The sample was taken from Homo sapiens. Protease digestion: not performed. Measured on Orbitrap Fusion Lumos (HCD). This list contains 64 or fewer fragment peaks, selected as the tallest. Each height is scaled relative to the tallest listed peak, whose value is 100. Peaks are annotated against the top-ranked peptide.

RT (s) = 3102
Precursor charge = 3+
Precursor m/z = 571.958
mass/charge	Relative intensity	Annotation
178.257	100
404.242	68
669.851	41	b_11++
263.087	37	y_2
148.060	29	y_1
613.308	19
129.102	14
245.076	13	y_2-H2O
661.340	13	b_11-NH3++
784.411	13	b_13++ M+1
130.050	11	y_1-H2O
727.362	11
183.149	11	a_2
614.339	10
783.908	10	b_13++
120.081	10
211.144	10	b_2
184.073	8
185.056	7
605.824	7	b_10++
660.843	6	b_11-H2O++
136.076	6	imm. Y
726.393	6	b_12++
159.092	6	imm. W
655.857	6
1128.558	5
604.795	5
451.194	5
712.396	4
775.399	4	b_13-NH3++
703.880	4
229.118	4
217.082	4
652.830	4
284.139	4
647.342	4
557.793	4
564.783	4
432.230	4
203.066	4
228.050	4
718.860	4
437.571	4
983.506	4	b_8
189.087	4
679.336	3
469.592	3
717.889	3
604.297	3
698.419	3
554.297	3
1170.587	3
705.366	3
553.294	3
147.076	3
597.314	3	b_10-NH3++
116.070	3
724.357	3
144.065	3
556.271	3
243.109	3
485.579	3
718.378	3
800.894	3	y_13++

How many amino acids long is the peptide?
14 amino acid residues.

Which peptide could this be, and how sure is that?
* LPWGYKHTLNQIDE, 0.99

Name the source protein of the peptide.
Alpha-2-HS-glycoprotein (AHSG, P02765), residues 52 to 65.

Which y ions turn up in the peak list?
y1, y2 and y13.

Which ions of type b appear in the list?
b2, b8, b10, b11, b12 and b13.

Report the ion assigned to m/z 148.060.
The signal at m/z 148.060 is annotated y_1: the last residue (E), charge 1+.